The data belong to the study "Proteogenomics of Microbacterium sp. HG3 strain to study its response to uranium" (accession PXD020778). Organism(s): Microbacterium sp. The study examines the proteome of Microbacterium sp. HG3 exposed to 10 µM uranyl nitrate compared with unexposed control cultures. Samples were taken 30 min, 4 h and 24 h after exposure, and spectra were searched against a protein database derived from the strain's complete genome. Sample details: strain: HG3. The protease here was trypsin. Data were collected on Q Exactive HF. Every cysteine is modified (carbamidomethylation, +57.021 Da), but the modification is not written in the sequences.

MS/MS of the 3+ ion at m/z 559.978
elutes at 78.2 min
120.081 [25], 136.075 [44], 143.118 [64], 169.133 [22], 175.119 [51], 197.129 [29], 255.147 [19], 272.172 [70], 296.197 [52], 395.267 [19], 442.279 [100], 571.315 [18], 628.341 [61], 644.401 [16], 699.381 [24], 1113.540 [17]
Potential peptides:
* GLPVVVIEGDAGEGIPR: 0.85
* other: 0.15
Mods: none
Elemental formula: C74H124N20O24
Monoisotopic mass: 1676.9097 Da
Bond coverage: 7 of 16
Observed mass: 1676.912 Da
Order not fixed by the main ion series: G1-V6, I7-D10, G14-I15
Interpreted peaks:
| m/z | ion |
|---|---|
| 143.118 | a2 |
| 169.133 | internal-PV-CO |
| 175.119 | y1 |
| 197.129 | internal-PV |
| 255.147 | y2-NH3 |
| 272.172 | y2 |
| 296.197 | internal-PVV |
| 395.267 | internal-PVVV |
| 442.279 | y4 |
| 571.315 | y5 |
| 628.341 | y6 |
| 699.381 | y7 |
| 1113.540 | y11 |